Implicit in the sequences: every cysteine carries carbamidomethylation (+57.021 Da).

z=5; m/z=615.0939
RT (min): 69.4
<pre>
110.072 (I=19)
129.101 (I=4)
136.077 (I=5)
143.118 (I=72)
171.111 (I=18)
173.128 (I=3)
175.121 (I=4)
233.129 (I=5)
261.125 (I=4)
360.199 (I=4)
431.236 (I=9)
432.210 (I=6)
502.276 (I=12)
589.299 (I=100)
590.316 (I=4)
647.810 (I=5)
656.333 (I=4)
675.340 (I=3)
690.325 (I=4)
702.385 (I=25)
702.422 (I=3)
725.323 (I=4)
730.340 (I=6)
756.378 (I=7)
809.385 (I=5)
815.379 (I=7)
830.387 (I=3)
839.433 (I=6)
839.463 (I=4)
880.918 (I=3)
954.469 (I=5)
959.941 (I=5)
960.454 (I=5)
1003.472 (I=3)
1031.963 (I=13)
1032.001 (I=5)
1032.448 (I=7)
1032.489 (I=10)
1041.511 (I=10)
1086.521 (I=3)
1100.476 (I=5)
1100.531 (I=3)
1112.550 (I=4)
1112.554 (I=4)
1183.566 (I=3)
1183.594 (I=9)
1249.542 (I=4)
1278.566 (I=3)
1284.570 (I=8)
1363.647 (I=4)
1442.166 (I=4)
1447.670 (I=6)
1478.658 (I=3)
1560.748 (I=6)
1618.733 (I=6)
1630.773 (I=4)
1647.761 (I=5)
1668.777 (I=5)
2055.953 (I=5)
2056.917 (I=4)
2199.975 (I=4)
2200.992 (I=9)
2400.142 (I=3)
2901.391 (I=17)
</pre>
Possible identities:
1. AVGSPYVVESTGVYLSIQAASDHISAGAQR with a calcium ion in place of two protons (+37.947 Da); the site is not settled	0.90
Source protein: Glyceraldehyde-3-phosphate dehydrogenase (GAPDHS, H2QG30)
Protein's organism: Pan troglodytes
Observed mass: 3070.433 Da
Peak identities:
175.121,y1
431.236,y4
502.276,y5
589.299,y6
702.385,y7
839.463,y8
954.469,y9
1041.511,y10
1112.550,y11
1183.594,y12
656.333,y13^2+
756.378,y15^2+
2901.391,y28
171.111,b2
1284.570,b13
1447.670,b14
1560.748,b15
1647.761,b16
647.810,y13-NH3^2+
1442.166,y28-H2O^2+
143.118,a2
233.129,int. PY-CO
261.125,int. PY
110.072,Imm-H
136.077,Imm-Y

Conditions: Species listed for the study: Pan troglodytes and Pongo pygmaeus. The peptides result from digestion with trypsin. The data come from Orbitrap Fusion.